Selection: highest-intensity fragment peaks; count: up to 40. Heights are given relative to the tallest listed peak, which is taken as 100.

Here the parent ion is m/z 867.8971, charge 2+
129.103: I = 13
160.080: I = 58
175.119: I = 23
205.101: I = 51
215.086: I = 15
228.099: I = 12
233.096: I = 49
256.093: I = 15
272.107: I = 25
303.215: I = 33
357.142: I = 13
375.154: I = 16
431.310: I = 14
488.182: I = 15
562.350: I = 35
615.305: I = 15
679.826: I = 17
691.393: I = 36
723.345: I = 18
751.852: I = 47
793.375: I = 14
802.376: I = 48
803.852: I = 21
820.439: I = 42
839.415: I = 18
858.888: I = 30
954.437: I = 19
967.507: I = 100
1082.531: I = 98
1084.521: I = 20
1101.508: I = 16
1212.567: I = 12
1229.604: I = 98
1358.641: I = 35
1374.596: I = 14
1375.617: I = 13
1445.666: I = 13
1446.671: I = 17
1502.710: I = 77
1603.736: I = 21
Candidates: {"MTGSEFDFEEMKRK": "99%"}
Formula: C74H115N19O25S2 | Calculated mass: 1733.7753 Da | Error: +2.5 ppm | Explained intensity: 81% | Backbone bonds with an ion: 12 of 13 | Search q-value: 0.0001 | Source protein: Rab GDP dissociation inhibitor beta (GDI2, P50395) | Location: 424-437 | Precursor neutral mass: 1733.780 Da | Stretches of unproven order: R13-K14
Annotated peaks: y7 (967.507); y9 (1229.604); y8 (1082.531); y12 (1502.710); a2 (205.101); b2 (233.096); y13²⁺ (802.376); y12²⁺ (751.852); y6 (820.439); y5 (691.393); y4 (562.350); y10 (1358.641); y2 (303.215); parent-H2O²⁺ (858.888); b3-H2O (272.107); y13 (1603.736); y11²⁺ (723.345); y11 isotope (1446.671); y10²⁺ (679.826); internal TGSE (375.154); b2-H2O (215.086); y9²⁺ (615.305); b5-H2O (488.182); y3 (431.310); y13-H2O²⁺ (793.375); y11 (1445.666); y1-H2O (129.103); y9-NH3 (1212.567)

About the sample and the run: The sample originates from Homo sapiens. Sample details: strain: U2OS; material: cells (histone gel bands from total extract). Digestion protease: trypsin. Tandem mass spectra were obtained on Q Exactive HF by means of HCD fragmentation.